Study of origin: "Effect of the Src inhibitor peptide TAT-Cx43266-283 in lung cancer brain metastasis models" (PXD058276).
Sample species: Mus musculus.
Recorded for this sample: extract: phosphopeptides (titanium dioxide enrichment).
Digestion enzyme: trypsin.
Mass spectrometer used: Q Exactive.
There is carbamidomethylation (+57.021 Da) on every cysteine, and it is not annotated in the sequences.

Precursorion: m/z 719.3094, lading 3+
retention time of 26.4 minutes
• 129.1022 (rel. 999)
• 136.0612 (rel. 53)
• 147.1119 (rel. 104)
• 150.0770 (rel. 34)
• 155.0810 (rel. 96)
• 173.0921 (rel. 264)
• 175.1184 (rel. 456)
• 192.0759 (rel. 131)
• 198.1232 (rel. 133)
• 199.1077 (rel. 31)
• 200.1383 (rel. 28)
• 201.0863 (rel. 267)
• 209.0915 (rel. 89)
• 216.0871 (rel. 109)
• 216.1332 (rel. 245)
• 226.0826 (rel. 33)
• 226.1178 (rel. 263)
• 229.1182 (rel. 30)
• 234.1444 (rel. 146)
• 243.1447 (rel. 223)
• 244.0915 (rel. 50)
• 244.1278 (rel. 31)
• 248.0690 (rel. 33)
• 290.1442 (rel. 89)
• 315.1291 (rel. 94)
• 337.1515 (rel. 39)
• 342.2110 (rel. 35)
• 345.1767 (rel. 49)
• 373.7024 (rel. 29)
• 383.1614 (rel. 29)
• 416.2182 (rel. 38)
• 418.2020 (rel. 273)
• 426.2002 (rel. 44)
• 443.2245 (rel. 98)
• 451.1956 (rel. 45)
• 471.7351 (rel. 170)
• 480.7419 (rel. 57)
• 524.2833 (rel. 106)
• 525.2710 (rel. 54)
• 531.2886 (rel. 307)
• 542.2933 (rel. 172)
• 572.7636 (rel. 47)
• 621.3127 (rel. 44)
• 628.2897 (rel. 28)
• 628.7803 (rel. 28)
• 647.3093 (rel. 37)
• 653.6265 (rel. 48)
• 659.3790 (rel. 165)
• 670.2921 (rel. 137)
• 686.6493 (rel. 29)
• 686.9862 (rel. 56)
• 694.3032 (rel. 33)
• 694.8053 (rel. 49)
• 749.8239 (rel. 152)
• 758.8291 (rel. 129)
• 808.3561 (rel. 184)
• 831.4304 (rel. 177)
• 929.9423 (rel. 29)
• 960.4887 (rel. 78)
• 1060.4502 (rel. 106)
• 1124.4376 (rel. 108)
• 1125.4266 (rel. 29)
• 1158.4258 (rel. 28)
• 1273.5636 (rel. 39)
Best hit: AENKVENES(+79.97)DEGDKIQDR [0.99]
Calculated monoisotopic mass: 2154.9067 Da | Precursor error: -0.1 ppm | Explained intensity: 56% | Source protein: SWI/SNF complex subunit SMARCC1 (Smarcc1, P97496) | Position in protein: 792-809 | Protein's organism: Mus musculus
Assigned peaks: 175.12: y1, 290.14: y2, 418.20: y3, 531.29: y4, 659.38: y5, 831.43: y7, 416.22: y7++, 960.49: y8, 480.74: y8++, 201.09: b2, 315.13: b3, 443.22: b4, 542.29: b5, 471.74: y8-H2O++, 572.76: y10-H3PO4++, 1273.56: y11-H3PO4, 694.30: y12-H3PO4++, 758.83: y13-H3PO4++, 808.36: y14-H3PO4++, 426.20: b4-NH3, 524.28: b5-H2O, 525.27: b5-NH3, 173.09: a2, 686.65: precursor-H3PO4+++, 216.13: internal-DK-CO, 226.08: internal-EN-H2O, 229.12: internal-VE, 243.14: internal-NK, 244.09: internal-EN, 244.13: internal-DK, 342.21: internal-NKV, 686.99: precursor-H3PO4+++ isotope, 694.81: y12-H3PO4++ isotope